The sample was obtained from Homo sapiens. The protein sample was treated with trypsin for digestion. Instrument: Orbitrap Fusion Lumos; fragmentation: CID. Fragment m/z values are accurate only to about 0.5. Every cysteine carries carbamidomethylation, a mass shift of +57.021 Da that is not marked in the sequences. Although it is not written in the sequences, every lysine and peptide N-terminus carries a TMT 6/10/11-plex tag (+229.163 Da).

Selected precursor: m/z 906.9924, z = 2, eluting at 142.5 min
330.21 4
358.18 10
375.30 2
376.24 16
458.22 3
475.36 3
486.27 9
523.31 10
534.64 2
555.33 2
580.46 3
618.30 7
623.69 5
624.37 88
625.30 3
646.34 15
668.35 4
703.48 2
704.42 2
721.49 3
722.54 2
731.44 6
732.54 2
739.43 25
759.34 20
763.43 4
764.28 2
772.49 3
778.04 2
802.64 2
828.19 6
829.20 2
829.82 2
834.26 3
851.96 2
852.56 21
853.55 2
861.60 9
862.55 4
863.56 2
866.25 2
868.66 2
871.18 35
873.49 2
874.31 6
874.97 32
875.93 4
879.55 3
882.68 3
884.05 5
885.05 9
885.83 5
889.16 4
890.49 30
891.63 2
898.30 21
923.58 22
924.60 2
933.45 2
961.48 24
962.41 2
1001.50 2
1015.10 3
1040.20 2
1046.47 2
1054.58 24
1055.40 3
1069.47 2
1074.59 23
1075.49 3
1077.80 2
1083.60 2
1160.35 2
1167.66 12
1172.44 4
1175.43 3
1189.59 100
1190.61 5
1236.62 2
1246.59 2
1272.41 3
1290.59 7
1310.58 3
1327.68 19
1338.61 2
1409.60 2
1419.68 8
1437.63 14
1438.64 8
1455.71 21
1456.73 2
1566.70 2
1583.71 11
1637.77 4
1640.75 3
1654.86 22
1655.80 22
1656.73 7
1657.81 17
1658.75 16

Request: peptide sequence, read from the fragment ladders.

Given a precursor m/z of 906.9924 and a charge of 2+, the neutral mass equals 1811.970 Da.

y series from the C-terminal end, starting value H2O + H+ (19.018):
y1 376.24: +357.22 = K(+229.16)
y2 523.31: +147.07 = F
y3 624.37: +101.06 = T
y4 739.43: +115.06 = D
y5 852.56: +113.13 = L/I
y6 923.58: +71.02 = A
y7 1054.58: +131.00 = M
y8 1167.66: +113.08 = L/I
y9 1327.68: +160.02 = C(+57.02)
y10 1455.71: +128.03 = Q
Delta mass, final y ion to intact peptide (MH+): 357.27 = Q with the terminal +229.16

b series from the N-terminal end, starting value H+ (1.007):
b1 358.18: +357.17 = Q with the terminal +229.16
b2 486.27: +128.09 = Q
b3 646.34: +160.07 = C(+57.02)
b4 759.34: +113.00 = L/I
b5 890.49: +131.15 = M
b6 961.48: +70.99 = A
b7 1074.59: +113.11 = L/I
b8 1189.59: +115.00 = D
b9 1290.59: +101.00 = T
b10 1437.63: +147.04 = F
The gap from the last b ion to the whole peptide (MH+, less water) is 357.34, which corresponds to K(+229.16)

QQCLMALDTFK matches; calculated mass 1811.968 Da. The masses do not tell L from I, so that choice is not read from the ladders.

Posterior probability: 99%
Identified fragments: 330.21: a1+, 358.18: b1+, 376.24: y1+, 458.22: a2+, 486.27: b2+, 523.31: y2+, 618.30: a3+, 624.37: y3+, 625.30: y3+ 13C, 646.34: b3+, 721.49: y4-H2O+, 731.44: a4+, 739.43: y4+, 759.34: b4+, 852.56: y5+, 853.55: y5+ 13C, 890.49: b5+, 891.63: b5+ 13C, 898.30: precursor-H2O++, 923.58: y6+, 924.60: y6+ 13C, 961.48: b6+, 962.41: b6+ 13C, 1054.58: y7+, 1055.40: y7+ 13C, 1074.59: b7+, 1075.49: b7+ 13C, 1167.66: y8+, 1189.59: b8+, 1190.61: b8+ 13C, 1290.59: b9+, 1310.58: y9-NH3+, 1327.68: y9+, 1419.68: b10-H2O+, 1437.63: b10+, 1455.71: y10+, 1456.73: y10+ 13C